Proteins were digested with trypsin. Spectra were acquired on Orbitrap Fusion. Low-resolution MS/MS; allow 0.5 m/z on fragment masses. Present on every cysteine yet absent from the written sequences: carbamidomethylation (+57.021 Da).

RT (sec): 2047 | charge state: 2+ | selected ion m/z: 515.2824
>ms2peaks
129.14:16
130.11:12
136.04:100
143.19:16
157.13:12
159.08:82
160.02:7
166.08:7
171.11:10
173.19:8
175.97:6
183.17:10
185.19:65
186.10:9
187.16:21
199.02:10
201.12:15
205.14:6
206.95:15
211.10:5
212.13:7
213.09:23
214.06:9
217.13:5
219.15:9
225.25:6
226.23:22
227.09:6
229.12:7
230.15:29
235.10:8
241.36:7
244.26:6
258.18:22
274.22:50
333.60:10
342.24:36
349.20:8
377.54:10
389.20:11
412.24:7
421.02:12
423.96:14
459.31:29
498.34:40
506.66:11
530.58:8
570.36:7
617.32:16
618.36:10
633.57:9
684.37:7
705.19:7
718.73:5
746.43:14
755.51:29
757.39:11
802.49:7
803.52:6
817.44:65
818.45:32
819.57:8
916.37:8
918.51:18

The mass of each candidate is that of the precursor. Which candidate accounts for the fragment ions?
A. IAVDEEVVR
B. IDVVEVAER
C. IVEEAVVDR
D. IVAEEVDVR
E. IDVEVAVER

Choice D (IVAEEVDVR). b and y ion matches: 4 for A, 2 for B, 6 for C, 8 for D and 2 for E.

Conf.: 0.99
Assigned peaks:
* 274.22 = y2
* 389.20 = y3
* 617.32 = y5
* 746.43 = y6
* 817.44 = y7
* 916.37 = y8
* 213.09 = b2
* 157.13 = y1-H2O
* 185.19 = a2
* 818.45 = y7 13C